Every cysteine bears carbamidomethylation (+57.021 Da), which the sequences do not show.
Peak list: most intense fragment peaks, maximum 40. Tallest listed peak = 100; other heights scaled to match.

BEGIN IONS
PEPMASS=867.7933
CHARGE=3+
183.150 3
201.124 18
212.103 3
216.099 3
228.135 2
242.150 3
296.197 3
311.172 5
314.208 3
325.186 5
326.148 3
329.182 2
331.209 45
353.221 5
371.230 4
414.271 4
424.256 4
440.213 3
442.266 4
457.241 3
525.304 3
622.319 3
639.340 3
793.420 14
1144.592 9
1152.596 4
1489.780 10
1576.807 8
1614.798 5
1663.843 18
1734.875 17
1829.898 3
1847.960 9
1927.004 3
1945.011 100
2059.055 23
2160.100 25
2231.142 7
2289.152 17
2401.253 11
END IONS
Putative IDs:
#1 SILGATNPLASSPGTIRGDYAIDVGR [very strong]
Monoisotopic mass: 2600.3558 Da | Error: +0.9 ppm | Precursor neutral mass: 2600.358 Da
Annotated peaks:
201.124,b2
212.103,internal NP
216.099,internal TN
242.150,internal LGA
296.197,b3-H2O
314.208,b3
325.186,internal NPL
331.209,y3
353.221,b4-H2O
371.230,b4
414.271,a5
424.256,b5-H2O
442.266,b5
525.304,b6-H2O
639.340,b7-H2O
793.420,y7
1144.592,y23^2
1489.780,y14
1576.807,y15
1663.843,y16
1734.875,y17
1847.960,y18
1927.004,y19-H2O
1945.011,y19
2059.055,y20
2160.100,y21
2231.142,y22
2401.253,y24

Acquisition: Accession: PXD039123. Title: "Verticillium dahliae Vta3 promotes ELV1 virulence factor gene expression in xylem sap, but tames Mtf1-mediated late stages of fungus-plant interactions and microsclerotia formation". The sample comes from Verticillium dahliae JR2. Conditions of this sample: strain: JR2; material: mycelium; medium: potato dextrose medium; time: 5 days growth; extract: GFP-Trap pull-down eluate. Protein cleavage by trypsin. Source instrument: Q Exactive HF. Note that fragments of known charge are reported as if singly charged.